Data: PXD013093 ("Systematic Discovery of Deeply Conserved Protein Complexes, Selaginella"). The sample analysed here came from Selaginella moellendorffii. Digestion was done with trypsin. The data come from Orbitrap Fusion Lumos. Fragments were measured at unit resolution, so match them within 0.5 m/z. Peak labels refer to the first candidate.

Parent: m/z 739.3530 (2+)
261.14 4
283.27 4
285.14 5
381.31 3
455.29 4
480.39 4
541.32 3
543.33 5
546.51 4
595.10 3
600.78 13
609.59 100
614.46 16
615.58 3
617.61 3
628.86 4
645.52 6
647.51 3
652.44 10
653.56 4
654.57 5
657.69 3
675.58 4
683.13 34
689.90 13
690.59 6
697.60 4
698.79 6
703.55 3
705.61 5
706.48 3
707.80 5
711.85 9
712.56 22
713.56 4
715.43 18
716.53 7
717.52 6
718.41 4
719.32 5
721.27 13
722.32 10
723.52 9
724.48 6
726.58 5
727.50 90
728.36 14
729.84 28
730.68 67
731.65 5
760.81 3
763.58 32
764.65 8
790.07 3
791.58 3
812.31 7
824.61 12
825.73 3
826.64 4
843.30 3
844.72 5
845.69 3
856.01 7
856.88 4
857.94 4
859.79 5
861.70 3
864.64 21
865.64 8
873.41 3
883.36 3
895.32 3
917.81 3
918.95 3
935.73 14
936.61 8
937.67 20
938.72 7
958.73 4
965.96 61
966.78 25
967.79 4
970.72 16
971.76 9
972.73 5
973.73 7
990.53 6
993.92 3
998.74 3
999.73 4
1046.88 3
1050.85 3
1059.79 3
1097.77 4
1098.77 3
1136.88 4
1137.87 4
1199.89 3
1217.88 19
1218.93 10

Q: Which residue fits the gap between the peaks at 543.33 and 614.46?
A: The match is alanine (A): gap 71.13, residue mass 71.04.

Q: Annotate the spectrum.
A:
| m/z | ion |
|---|---|
| 261.14 | b2 |
| 381.31 | y3 |
| 480.39 | y4 |
| 543.33 | b5 |
| 609.59 | y5 |
| 614.46 | b6 |
| 615.58 | b6 iso1 |
| 683.13 | y13 2+ |
| 715.43 | b7 |
| 716.53 | b7 iso1 |
| 730.68 | parent-H2O 2+ |
| 763.58 | y7 |
| 764.65 | y7 iso1 |
| 864.64 | y8 |
| 865.64 | y8 iso1 |
| 935.73 | y9 |
| 936.61 | y9 iso1 |
| 998.74 | b10 |
| 1097.77 | b11 |
| 1098.77 | b11 iso1 |
| 1217.88 | y12 |
| 1218.93 | y12 iso1 |

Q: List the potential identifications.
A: (ac)-AM(ox)PGQATPGEVSFK (99%)